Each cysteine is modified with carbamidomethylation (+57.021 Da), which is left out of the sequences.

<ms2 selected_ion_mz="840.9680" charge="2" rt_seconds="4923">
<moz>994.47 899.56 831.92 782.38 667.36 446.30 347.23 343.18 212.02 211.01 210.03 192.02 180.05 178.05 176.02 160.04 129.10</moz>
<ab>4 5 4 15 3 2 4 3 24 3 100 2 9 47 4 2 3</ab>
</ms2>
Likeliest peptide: RGEPVQDPDKIVSLK
Conf.: strong, 90%
Mods: none; Precursor error: +0.5 ppm; Explained intensity: 17%; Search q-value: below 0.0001; Precursor neutral mass: 1679.921 Da
Fragment matches:
347.23: y3 +SLK
446.30: y4 +V
899.56: y8
343.18: b3 +RGE
667.36: b6 +PVQ
782.38: b7 +D
994.47: b9 +PD
129.10: y1-H2O

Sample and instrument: Enzyme used for proteolysis: trypsin. Measurements were performed with Q Exactive as the instrument.